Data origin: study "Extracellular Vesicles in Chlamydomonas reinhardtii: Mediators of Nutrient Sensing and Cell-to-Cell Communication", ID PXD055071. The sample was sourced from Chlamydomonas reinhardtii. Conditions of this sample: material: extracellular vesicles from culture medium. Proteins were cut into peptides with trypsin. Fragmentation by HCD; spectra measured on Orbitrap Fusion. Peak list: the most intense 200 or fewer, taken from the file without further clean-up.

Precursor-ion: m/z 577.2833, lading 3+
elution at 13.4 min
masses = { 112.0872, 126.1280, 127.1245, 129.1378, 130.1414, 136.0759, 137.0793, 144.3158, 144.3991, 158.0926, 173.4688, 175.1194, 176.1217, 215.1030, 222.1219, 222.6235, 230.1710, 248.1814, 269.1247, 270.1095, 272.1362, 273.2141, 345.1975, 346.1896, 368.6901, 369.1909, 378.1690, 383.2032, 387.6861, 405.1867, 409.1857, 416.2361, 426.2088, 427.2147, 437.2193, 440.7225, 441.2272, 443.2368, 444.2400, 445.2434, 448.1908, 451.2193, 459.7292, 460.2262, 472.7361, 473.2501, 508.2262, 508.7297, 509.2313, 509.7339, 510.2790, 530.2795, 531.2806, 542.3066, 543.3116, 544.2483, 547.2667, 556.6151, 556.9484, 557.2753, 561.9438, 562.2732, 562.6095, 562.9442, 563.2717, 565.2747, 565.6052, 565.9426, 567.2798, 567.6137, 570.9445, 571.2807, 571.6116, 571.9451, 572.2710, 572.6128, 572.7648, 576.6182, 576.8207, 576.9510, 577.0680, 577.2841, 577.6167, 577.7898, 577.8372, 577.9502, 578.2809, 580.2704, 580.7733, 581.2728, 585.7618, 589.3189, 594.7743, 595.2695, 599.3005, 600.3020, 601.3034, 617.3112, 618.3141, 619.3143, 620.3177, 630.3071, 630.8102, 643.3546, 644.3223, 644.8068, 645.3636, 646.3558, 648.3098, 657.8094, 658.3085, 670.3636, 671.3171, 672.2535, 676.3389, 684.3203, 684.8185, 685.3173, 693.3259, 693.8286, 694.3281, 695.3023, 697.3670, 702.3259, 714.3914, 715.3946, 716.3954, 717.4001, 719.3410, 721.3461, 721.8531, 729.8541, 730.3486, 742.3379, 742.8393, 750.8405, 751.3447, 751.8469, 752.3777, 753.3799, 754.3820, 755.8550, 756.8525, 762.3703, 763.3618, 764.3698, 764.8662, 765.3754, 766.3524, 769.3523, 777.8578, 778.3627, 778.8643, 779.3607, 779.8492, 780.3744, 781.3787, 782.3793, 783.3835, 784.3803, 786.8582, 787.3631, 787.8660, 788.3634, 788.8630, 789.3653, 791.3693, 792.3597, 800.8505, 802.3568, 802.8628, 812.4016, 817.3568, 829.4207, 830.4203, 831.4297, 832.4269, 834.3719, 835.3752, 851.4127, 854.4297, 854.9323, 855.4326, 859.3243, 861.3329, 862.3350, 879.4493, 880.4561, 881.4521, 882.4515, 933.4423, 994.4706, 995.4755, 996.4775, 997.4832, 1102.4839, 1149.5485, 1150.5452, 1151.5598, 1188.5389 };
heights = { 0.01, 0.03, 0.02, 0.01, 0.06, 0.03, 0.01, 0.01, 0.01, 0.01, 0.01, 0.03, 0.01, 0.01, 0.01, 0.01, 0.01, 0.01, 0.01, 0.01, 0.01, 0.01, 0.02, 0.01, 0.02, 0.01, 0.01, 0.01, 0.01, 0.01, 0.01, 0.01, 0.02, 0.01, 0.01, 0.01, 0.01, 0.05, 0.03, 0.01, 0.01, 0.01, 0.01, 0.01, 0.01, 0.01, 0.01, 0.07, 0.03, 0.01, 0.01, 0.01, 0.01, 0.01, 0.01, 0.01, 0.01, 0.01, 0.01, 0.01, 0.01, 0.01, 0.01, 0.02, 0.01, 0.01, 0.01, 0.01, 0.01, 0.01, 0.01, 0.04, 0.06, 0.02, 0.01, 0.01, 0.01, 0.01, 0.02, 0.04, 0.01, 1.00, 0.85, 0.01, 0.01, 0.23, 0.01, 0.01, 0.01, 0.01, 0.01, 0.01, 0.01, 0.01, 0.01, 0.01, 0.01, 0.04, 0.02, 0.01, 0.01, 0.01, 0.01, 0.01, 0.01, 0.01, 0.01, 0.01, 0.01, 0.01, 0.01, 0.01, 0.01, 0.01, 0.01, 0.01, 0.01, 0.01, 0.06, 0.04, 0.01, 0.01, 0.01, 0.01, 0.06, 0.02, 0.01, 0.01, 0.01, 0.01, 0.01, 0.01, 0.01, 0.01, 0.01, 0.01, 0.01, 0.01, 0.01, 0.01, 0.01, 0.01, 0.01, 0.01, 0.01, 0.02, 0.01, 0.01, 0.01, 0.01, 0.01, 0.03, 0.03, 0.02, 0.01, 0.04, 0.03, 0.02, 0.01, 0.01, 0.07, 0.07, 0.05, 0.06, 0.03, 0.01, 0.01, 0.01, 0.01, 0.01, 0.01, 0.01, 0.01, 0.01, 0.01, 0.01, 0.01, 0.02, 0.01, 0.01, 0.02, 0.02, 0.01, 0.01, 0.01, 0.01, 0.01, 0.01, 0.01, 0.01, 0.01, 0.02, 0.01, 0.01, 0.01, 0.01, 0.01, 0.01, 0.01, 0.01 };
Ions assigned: y1 = 175.12, y4 = 443.24, y4(2+) = 222.12, y5 = 542.31, y6 = 643.35, y7 = 714.39, y8(2+) = 426.21, y10(2+) = 557.28, y13(2+) = 657.81, y14(2+) = 693.33, b1 = 345.20, b2 = 416.24, b4 = 530.28, b5 = 617.31, b6 = 780.37, b7 = 879.45, b10 = 1188.54, y1-NH3 = 158.09, y2-NH3 = 272.14, y7-NH3 = 697.37, y8-NH3 = 834.37, y9-NH3 = 933.44, y14-H2O(2+) = 684.32, y14-NH3(2+) = 684.82, b5-H2O = 599.30, b6-H2O = 762.37, a5 = 589.32, a6 = 752.38, parent-H2O(3+) = 571.28, parent-NH3(3+) = 571.61, parent(3+) = 577.28, internal-PGN = 269.12, Imm-R-NH3 = 112.09, Imm-Y = 136.08, intact tag = 230.17, reporter ion = 126.13, reporter ion = 127.12, reporter ion = 129.14, reporter ion = 130.14, Imm-Y isotope = 137.08, y1 isotope = 176.12, y4(2+) isotope = 222.62, y4 isotope = 444.24, y4 2nd isotope = 445.24, b4 isotope = 531.28, y5 isotope = 543.31, parent-NH3(3+) isotope = 571.95, parent(3+) isotope = 577.62, parent(3+) 2nd isotope = 577.95, parent(3+) 3rd isotope = 578.28, b5-H2O isotope = 600.30, b5-H2O 2nd isotope = 601.30, b5 isotope = 618.31, b5 2nd isotope = 619.31, b5 3rd isotope = 620.32, y13(2+) isotope = 658.31, y14-NH3(2+) isotope = 685.32, y14(2+) isotope = 693.83, y14(2+) 2nd isotope = 694.33, y7 isotope = 715.39, y7 2nd isotope = 716.40, y7 3rd isotope = 717.40, b6 isotope = 781.38, b6 2nd isotope = 782.38, b6 3rd isotope = 783.38, y8-NH3 isotope = 835.38
Best hit: (+229.16)-DAGGSYVDATVPGNR with a sodium ion in place of a proton (+21.982 Da) (unlocalised), very likely
Observed mass: 1728.828 Da